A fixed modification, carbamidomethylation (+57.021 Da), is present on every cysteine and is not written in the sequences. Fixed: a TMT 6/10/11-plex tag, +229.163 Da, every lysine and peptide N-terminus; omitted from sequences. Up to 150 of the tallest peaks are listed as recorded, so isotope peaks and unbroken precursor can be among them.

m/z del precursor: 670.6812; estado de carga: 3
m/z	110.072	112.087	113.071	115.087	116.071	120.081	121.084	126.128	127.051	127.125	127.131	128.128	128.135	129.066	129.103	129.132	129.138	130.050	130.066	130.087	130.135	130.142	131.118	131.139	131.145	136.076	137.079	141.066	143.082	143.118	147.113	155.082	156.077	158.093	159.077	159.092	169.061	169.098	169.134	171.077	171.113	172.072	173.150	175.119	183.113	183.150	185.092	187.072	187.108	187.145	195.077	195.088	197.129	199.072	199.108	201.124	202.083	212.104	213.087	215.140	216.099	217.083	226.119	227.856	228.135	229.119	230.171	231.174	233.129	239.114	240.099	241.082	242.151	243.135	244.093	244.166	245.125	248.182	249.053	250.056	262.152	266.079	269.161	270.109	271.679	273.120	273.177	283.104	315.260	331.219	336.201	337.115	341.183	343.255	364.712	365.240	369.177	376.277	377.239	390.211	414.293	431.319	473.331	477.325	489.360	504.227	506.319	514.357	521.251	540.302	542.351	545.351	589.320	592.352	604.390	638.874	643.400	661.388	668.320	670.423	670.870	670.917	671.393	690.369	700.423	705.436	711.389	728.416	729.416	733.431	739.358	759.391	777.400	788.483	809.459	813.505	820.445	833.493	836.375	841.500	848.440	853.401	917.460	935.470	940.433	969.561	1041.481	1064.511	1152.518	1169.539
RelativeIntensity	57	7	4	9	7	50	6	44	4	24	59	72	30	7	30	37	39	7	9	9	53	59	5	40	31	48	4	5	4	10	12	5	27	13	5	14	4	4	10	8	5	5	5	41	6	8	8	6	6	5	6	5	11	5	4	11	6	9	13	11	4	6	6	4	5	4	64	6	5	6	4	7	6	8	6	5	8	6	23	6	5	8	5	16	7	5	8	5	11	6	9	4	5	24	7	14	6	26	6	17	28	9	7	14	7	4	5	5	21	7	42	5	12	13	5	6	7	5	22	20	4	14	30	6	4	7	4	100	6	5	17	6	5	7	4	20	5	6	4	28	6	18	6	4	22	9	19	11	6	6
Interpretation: LAQEGLQTSNAFMGASR (prob. 0.99)
Modified residues: only the fixed ones
Elemental formula: C82[13C]4H141N24[15N]O28S
Monoisotopic mass: 2009.0203 Da
Source protein: tRNA (cytosine(34)-C(5))-methyltransferase (Nsun2, Q9W4M9)
Position in protein: 574-590
Neutral mass: 2009.022 Da
Order not fixed by the main ion series: E4-G5, G14-A15
Explained peaks:
y1 175.119
y2 262.152
y4 390.211
y5 521.251
y6 668.320
y7 739.358
y8 853.401
y9 940.433
y10 1041.481
y11 1169.539
b1 343.255
b2 414.293
b3 542.351
b5 728.416
b6 841.500
b7 969.561
y1-NH3 158.093
y2-NH3 245.125
y5-NH3 504.227
y8-NH3 836.375
y11-NH3 1152.518
b5-NH3 711.389
a1 315.260
a3 514.357
a5 700.423
a6 813.505
int(GAS) 216.099
int(SNA) 273.120
R-NH3 immonium 112.087
F immonium 120.081
intact tag 230.171
tag reporter 126.128
tag reporter 127.125
tag reporter 127.131
tag reporter 128.128
tag reporter 128.135
tag reporter 129.132
tag reporter 129.138
tag reporter 130.135
tag reporter 130.142
tag reporter 131.139
tag reporter 131.145
F immonium M+1 121.084
intact tag M+1 231.174
b5 M+1 729.416

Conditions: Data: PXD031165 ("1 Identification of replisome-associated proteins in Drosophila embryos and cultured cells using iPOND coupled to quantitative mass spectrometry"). Sample species: Drosophila melanogaster. Digested with trypsin. The peptide ions were fragmented by HCD.